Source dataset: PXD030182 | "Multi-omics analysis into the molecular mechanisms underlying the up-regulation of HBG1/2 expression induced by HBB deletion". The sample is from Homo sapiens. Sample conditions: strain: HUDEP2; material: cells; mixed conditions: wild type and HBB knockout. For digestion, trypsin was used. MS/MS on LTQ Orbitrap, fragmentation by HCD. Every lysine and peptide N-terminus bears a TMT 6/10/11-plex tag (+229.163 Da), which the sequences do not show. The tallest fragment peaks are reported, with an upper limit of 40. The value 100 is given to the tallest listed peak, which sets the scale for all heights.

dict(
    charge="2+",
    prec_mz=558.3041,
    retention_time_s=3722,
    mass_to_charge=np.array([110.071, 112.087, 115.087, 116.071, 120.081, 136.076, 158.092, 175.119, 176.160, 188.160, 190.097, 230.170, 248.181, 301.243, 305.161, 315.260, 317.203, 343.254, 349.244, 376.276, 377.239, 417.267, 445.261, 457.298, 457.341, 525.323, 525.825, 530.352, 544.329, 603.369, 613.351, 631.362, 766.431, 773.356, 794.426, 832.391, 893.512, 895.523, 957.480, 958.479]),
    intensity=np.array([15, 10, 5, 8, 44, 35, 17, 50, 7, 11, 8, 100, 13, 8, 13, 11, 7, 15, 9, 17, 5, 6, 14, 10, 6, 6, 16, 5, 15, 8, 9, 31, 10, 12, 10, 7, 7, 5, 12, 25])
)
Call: INSSYFR (prob. 99%)
Elemental formula: C48[13C]4H79N12[15N]O14
Precursor error: -3.4 ppm
Share of listed intensity explained: 64%
Bonds covered: 6 of 6
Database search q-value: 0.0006
Identified fragments: 175.119 -> y1 +R | 773.356 -> y6 | 343.254 -> b1 +I | 457.298 -> b2 +N | 544.329 -> b3 +S | 631.362 -> b4 +S | 794.426 -> b5 +Y | 158.092 -> y1-NH3 | 305.161 -> y2-NH3 | 613.351 -> b4-H2O | 315.260 -> a1 | 603.369 -> a4 | 766.431 -> a5 | 112.087 -> imm. R-NH3 | 120.081 -> imm. F | 136.076 -> imm. Y | 230.170 -> intact tag